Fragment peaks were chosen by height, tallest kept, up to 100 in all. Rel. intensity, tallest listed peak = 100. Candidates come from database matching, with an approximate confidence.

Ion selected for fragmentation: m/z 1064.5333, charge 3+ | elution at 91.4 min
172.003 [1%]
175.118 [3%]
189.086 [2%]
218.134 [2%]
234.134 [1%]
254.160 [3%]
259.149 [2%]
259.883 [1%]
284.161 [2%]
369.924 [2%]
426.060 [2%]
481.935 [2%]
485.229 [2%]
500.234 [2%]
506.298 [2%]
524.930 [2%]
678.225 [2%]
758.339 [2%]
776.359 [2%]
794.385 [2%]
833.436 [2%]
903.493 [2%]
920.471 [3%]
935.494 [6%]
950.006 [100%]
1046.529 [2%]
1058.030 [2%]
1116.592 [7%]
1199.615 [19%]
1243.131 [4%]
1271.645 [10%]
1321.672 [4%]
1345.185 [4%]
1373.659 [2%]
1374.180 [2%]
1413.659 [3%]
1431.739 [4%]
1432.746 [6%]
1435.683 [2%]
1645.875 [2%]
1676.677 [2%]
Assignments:
ion	m/z
y1 +R	175.118
y9	903.493
y13	1321.672
y16 +PLN	1645.875
y18++ +PR	950.006
y20++ +TD	1058.030
y23++ +PSV	1199.615
y24++ +S	1243.131
y25++ +G	1271.645
y26++ +F	1345.185
b2 +TS	189.086
b3-H2O	284.161
b6-H2O	485.229
b9-H2O	776.359
internal PR	254.160
internal PSVTD	500.234
Leading candidate: TSLGSGFGSPSVTDPRPLNPSAYSSTTLPAAR - probable, 90%
Modifications: none
Molecular formula: C138H219N39O48
Cleavages seen: 11 of 31
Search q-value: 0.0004

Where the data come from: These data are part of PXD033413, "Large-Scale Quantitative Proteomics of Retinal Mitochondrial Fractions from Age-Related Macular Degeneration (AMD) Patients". Sample organism: Homo sapiens. Recorded for this sample: material: retinal pigment epithelium, organelle-enriched fraction; clinical group: no AMD (Minnesota Grading System stage 1). Protease: trypsin. The peptides were measured on Orbitrap Fusion Lumos.